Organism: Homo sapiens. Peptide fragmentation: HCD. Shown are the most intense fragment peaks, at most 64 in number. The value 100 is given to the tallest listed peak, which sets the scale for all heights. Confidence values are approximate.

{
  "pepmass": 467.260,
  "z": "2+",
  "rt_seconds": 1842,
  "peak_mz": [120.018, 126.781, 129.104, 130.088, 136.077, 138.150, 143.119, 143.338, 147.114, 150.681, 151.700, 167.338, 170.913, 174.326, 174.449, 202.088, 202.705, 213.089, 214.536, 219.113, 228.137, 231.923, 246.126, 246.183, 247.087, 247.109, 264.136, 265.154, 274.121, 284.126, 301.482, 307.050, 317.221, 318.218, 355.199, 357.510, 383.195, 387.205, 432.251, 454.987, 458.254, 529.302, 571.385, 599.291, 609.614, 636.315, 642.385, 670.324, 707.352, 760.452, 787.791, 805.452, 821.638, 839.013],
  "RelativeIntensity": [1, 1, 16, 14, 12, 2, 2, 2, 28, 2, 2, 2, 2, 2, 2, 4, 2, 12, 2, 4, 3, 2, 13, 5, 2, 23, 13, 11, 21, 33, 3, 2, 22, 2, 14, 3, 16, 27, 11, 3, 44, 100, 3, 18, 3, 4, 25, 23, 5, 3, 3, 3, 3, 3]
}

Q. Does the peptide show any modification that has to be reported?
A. No reportable modification.

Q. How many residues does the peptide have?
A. Residues: 8.

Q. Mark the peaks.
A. 529.302 y5; 458.254 prec-18^2; 284.126 int PDA; 147.114 y1; 387.205 b3-18; 642.385 y6; 670.324 b6-18; 317.221 y3; 274.121 b2-18; 599.291 b5-18; 129.104 y1-18; 383.195 int PDAV; 130.088 y1-17; 264.136 a2; 136.077 imm(Y); 213.089 int PD; 432.251 y4; 265.154 y5^2; 246.183 y2; 805.452 y7

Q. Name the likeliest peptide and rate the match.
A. QYLPDAVK
Probability correct: 0.99

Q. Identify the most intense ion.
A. The ion y5 gives the peak at m/z 529.302; it corresponds to the last 5 residues (PDAVK), charge 1+.